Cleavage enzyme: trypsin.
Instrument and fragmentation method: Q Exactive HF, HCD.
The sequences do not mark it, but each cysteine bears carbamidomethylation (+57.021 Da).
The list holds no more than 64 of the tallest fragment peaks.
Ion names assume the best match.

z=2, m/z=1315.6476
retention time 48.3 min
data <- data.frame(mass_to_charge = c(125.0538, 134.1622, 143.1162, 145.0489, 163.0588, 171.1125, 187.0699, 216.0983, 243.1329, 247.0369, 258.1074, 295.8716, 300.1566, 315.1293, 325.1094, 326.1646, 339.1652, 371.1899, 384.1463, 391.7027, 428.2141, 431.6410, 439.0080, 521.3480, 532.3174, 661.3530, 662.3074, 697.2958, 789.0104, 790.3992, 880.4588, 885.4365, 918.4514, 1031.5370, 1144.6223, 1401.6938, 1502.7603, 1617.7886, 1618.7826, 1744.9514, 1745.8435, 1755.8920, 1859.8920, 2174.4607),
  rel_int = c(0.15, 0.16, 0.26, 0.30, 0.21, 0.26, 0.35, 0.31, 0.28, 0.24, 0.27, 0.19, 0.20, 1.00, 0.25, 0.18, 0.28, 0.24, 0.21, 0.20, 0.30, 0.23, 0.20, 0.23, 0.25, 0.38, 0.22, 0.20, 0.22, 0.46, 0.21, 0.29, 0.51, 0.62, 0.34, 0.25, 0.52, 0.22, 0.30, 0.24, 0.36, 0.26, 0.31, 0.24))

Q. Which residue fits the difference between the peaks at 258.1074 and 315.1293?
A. The residue mass of glycine (G) is 57.0215, which matches the gap of 57.0219.

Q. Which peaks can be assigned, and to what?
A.
* 532.3174 = y4
* 661.3530 = y5 +E
* 790.3992 = y6 +E
* 918.4514 = y7 +Q
* 1031.5370 = y8 +L
* 1144.6223 = y9 +L
* 1401.6938 = y11 +QE
* 1502.7603 = y12 +T
* 1617.7886 = y13 +D
* 1745.8435 = y14 +Q
* 187.0699 = b2 +DA
* 258.1074 = b3 +A
* 315.1293 = b4 +G
* 428.2141 = b5 +L
* 885.4365 = b9
* 143.1162 = int(GL-CO)
* 171.1125 = int(GL)
* 216.0983 = int(SQ)
* 243.1329 = int(LE)
* 371.1899 = int(QEL)
* 1618.7826 = y13 13C

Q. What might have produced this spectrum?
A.
1) DAAGLESQLQDTQELLQEETRQK	99%

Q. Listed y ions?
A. y4, y5, y6, y7, y8, y9, y11, y12, y13 and y14.

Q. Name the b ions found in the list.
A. b2, b3, b4, b5 and b9.